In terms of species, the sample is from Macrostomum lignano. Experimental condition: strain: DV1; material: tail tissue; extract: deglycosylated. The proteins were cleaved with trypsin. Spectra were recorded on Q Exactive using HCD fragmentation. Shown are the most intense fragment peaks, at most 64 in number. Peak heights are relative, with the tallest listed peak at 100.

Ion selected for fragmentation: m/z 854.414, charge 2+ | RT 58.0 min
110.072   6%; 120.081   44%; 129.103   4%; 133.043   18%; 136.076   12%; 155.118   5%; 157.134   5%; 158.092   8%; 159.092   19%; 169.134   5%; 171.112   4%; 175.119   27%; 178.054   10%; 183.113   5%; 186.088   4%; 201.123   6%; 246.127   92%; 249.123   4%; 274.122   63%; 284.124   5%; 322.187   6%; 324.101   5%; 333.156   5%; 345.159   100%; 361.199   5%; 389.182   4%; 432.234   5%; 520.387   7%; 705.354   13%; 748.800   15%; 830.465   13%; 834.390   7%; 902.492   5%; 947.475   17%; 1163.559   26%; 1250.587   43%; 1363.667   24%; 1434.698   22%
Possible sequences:
1. C(cam)LALSSELEC(cam)LAWR (almost certain)
Chemical formula: C73H118N20O23S2; Monoisotopic mass: 1706.8120 Da; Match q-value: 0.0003
Marked peaks: {"a1": 133.04, "y1-NH3": 158.09, "W immonium": 159.09, "y1": 175.12, "internal LS-H2O": 183.11, "internal LS": 201.12, "a2": 246.13, "b2": 274.12, "b3": 345.16, "y2": 361.20, "y3": 432.23, "y5": 705.35, "y6": 834.39, "y7": 947.48, "y9": 1163.56, "y10": 1250.59, "y11": 1363.67, "y12": 1434.70}